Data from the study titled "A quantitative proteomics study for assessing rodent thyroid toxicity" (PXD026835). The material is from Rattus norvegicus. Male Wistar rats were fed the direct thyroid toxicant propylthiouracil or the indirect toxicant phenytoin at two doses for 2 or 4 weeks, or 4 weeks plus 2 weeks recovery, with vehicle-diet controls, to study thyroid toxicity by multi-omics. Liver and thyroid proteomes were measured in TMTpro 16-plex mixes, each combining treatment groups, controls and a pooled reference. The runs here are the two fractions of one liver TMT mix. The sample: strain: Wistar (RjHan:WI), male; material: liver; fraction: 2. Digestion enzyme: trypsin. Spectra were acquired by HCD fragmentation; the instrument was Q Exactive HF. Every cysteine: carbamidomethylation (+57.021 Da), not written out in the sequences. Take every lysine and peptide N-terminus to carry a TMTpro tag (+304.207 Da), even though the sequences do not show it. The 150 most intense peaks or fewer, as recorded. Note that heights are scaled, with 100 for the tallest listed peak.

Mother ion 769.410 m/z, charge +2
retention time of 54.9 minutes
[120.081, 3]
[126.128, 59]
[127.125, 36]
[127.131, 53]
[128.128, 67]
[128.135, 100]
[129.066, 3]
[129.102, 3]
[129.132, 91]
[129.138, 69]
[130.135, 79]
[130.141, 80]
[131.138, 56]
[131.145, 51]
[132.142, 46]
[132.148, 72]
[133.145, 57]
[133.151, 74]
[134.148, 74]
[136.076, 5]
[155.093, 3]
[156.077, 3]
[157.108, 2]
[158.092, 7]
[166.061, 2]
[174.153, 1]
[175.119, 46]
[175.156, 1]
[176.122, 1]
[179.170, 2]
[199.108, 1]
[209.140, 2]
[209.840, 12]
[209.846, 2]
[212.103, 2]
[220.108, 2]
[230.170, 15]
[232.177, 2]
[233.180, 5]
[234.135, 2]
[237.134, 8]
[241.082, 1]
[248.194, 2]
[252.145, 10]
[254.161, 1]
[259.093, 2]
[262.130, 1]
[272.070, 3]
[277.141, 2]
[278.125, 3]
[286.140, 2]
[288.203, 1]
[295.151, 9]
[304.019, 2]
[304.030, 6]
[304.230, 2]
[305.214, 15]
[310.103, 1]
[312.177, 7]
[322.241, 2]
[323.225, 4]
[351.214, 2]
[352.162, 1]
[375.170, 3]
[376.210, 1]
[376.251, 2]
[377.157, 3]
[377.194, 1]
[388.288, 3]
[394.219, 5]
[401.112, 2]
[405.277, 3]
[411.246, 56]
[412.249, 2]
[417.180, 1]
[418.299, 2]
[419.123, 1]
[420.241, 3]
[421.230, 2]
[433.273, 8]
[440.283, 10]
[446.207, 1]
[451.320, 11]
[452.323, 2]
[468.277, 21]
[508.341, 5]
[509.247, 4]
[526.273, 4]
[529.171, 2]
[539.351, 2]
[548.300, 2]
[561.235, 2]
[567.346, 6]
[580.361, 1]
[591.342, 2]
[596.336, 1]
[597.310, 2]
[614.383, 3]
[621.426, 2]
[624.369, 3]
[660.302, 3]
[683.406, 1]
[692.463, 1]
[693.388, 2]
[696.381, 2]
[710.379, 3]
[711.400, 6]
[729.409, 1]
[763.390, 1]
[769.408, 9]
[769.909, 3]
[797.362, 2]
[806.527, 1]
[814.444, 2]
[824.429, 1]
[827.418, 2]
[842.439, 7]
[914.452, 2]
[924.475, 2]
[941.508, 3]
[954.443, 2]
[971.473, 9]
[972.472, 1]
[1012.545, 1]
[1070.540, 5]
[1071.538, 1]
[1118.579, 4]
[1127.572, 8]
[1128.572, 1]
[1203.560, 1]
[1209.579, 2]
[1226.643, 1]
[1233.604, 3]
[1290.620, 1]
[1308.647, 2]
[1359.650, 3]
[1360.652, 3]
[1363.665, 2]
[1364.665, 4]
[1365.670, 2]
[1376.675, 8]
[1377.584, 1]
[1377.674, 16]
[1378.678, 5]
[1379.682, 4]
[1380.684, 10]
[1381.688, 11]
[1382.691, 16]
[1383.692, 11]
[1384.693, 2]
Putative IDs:
- YVGSMVADVHR - 99%
Mods: only the fixed ones
Chemical formula: C61[13C]7H109N17[15N]2O19S
Monoisotopic mass: 1536.8043 Da
Bond coverage: 10 of 10
Peak assignments:
175.119: y1
312.177: y2
411.246: y3
526.273: y4
597.310: y5
696.381: y6
827.418: y7
914.452: y8
971.473: y9
1070.540: y10
468.277: b1
567.346: b2
624.369: b3
711.400: b4
842.439: b5
941.508: b6
1012.545: b7
1127.572: b8
1226.643: b9
157.108: y1-H2O
158.092: y1-NH3
295.151: y2-NH3
394.219: y3-NH3
509.247: y4-NH3
954.443: y9-NH3
693.388: b4-H2O
824.429: b5-H2O
440.283: a1
539.351: a2
683.406: a4
814.444: a5
769.408: prec(2+)
209.140: VH-CO internal
237.134: VH internal
286.140: VAD internal
352.162: DVH internal
375.170: VGSM internal
417.180: MVAD internal
136.076: immonium Y
305.214: cleaved tag
126.128: reporter
127.125: reporter
127.131: reporter
128.128: reporter
128.135: reporter
129.132: reporter
129.138: reporter
130.135: reporter
130.141: reporter
131.138: reporter
131.145: reporter
132.142: reporter
132.148: reporter
133.145: reporter
133.151: reporter
134.148: reporter
176.122: y1 13C
412.249: y3 13C
769.909: prec(2+) 13C
972.472: y9 13C
1071.538: y10 13C
1128.572: b8 13C